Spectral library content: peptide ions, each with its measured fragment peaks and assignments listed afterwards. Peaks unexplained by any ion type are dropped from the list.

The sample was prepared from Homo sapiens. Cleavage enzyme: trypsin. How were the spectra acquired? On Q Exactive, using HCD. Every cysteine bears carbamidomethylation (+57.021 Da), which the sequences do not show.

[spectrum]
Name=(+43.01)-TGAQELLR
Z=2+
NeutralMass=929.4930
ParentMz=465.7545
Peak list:
74.060 999 T immonium
84.045 112 E-H2O immonium
86.097 254 L/I immonium
101.071 250 Q immonium
117.066 184 a1
129.065 112 internal GA
145.060 290 b1
158.092 48 y1-NH3
175.118 495 y1
184.071 511 b2-H2O
200.102 104 internal AQ
202.081 183 b2
230.112 119 internal QE-CO
243.133 25 internal EL
245.123 70 a3
257.123 57 internal GAQ
258.107 75 internal QE
271.175 74 y2-NH3
273.118 116 b3
288.202 253 y2
320.691 160 y5-H2O 2+
329.696 35 y5 2+
356.702 27 y6-NH3 2+
371.191 34 internal QEL
384.257 30 y3-NH3
386.165 41 internal GAQE
401.285 293 y3
512.316 51 y4-H2O
530.327 559 y4
640.373 61 y5-H2O
641.359 212 y5-NH3
658.385 582 y5
712.394 25 y6-NH3
729.422 255 y6
769.415 67 y7-NH3
786.443 711 y7
Confidence: fairly high, 90%

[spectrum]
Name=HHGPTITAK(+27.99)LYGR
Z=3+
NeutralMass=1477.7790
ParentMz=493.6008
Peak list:
110.071 689 H immonium
136.075 999 Y immonium
158.092 92 y1-NH3
175.119 473 y1
232.139 248 y2
256.621 125 b5-H2O 2+
275.124 425 b2
314.135 225 b3-H2O
329.181 86 internal TAK(+27.99)
332.145 244 b3
363.686 199 b7-H2O 2+
395.202 728 y3
508.285 937 y4
512.234 349 b5-H2O
530.242 243 b5
664.378 760 y5
726.357 89 b7-H2O
735.413 885 y6
836.458 632 y7
Confidence: fairly high, 90%